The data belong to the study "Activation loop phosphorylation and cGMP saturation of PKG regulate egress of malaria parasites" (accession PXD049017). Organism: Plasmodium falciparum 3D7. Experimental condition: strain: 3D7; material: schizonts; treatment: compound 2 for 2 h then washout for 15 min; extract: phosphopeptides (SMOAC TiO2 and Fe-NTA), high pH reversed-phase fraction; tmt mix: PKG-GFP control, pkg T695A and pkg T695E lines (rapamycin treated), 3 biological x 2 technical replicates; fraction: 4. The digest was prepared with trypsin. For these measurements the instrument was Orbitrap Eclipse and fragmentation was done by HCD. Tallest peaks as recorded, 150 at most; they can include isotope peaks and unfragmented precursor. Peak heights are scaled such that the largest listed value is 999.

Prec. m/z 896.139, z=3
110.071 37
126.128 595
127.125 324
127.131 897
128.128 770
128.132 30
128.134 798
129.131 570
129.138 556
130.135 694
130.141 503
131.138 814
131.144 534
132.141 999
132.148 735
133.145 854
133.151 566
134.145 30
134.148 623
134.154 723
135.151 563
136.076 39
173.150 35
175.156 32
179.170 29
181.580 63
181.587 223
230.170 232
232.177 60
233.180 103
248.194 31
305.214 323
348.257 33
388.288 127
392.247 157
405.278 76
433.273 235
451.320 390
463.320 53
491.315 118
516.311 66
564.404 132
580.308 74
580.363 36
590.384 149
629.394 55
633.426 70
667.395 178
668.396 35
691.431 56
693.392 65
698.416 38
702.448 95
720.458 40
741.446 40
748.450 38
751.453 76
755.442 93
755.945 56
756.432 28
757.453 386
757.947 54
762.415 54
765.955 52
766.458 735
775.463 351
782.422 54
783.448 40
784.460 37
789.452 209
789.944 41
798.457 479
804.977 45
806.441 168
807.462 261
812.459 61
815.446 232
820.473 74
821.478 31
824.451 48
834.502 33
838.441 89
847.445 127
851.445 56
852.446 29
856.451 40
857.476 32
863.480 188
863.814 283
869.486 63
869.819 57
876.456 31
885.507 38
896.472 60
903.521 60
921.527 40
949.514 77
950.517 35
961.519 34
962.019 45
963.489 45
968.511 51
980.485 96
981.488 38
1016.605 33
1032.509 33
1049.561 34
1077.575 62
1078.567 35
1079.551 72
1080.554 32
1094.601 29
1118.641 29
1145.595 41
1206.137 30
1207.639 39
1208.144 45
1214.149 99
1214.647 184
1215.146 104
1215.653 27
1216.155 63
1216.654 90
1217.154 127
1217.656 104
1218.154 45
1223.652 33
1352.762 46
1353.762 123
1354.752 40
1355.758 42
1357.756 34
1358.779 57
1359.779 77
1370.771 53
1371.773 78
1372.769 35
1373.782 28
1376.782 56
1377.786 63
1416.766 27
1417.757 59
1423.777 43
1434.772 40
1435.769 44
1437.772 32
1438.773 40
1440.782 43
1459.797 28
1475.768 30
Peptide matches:
  [+304.2071]-SVVTEEQK[+304.2071]VES[+79.9663]DSEK[+304.2071] | confident, 99%
Mods: a TMTpro tag on the N-terminus, a TMTpro tag on K8, phosphorylation on S11 and a TMTpro tag on K15
Molecular formula: C93[13C]21H192N21[15N]6O43P
Monoisotopic mass: 2685.3932 Da
Explained intensity: 64%
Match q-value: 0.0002
Protein: Glycophorin-binding protein 130 (GBP130, Q8I6U8)
Measured neutral mass: 2685.395 Da
Residues whose order the peaks leave open: E10-S11
Assigned peaks:
* 126.128 = reporter
* 127.125 = reporter
* 127.131 = reporter
* 128.128 = reporter
* 128.132 = reporter
* 128.134 = reporter
* 129.131 = reporter
* 129.138 = reporter
* 130.135 = reporter
* 130.141 = reporter
* 131.138 = reporter
* 131.144 = reporter
* 132.141 = reporter
* 132.148 = reporter
* 133.145 = reporter
* 133.151 = reporter
* 134.145 = reporter
* 134.148 = reporter
* 134.154 = reporter
* 135.151 = reporter
* 305.214 = tag ion
* 392.247 = b1
* 451.320 = y1
* 463.320 = a2
* 491.315 = b2
* 580.363 = y2
* 590.384 = b3
* 667.395 = y3
* 668.396 = y3 13C
* 691.431 = b4
* 755.442 = b8++
* 755.945 = b8++ 13C
* 756.432 = y8-H3PO4++
* 782.422 = y4
* 804.977 = b9++
* 820.473 = b5
* 821.478 = b5 13C
* 851.445 = y5-H3PO4
* 852.446 = y5-H3PO4 13C
* 863.480 = parent-H3PO4+++
* 863.814 = parent-H3PO4+++ 13C
* 921.527 = a6
* 949.514 = b6
* 950.517 = b6 13C
* 961.519 = b12-H3PO4++
* 962.019 = b12-H3PO4++ 13C
* 980.485 = y6-H3PO4
* 981.488 = y6-H3PO4 13C
* 1049.561 = y13-H3PO4++
* 1077.575 = b7
* 1079.551 = y7-H3PO4
* 1080.554 = y7-H3PO4 13C